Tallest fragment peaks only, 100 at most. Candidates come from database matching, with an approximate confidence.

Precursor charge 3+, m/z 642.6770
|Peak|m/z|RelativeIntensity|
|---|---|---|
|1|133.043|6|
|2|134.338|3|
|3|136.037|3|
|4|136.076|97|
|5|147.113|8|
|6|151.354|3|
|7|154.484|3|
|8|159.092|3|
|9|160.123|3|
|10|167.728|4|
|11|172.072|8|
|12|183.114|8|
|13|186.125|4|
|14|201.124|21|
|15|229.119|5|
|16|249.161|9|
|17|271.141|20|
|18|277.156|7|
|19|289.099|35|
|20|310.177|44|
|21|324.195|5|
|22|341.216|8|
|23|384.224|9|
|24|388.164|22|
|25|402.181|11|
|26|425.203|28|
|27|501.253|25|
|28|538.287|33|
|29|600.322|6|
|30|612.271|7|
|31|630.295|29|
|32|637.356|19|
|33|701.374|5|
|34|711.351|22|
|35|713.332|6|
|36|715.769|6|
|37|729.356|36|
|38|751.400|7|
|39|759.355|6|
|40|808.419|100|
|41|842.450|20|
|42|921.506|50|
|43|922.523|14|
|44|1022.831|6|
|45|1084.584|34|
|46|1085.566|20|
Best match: EVIC[+57.0215]QVLYLGNVIDYK
Confidence in the match: 99%
Alternatives: -
Molecular formula: C88H140N20O26S
Matched intensity: 83%
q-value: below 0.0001
Protein's organism: Mus musculus
Matched peaks: 133.043 -> immonium C(cam); 136.076 -> immonium Y; 147.113 -> y1; 172.072 -> GN internal; 201.124 -> a2; 229.119 -> b2; 249.161 -> LY-CO internal; 271.141 -> GNV internal; 277.156 -> LY internal; 289.099 -> C[+57.0215]Q internal; 310.177 -> y2; 324.195 -> b3-H2O; 341.216 -> QVL internal; 384.224 -> LGNV internal; 388.164 -> C[+57.0215]QV internal; 402.181 -> IC[+57.0215]Q internal; 425.203 -> y3; 501.253 -> VIC[+57.0215]Q internal; 538.287 -> y4; 630.295 -> b5; 637.356 -> y5; 711.351 -> b6-H2O; 729.356 -> b6; 751.400 -> y6; 808.419 -> y7; 842.450 -> b7; 921.506 -> y8

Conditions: Species sampled: Mus musculus. Sample details: strain: A20; tumor type: B cell lymphoma; extract: membrane-enriched fraction. enzyme=trypsin. Spectra were recorded on Q Exactive using HCD fragmentation.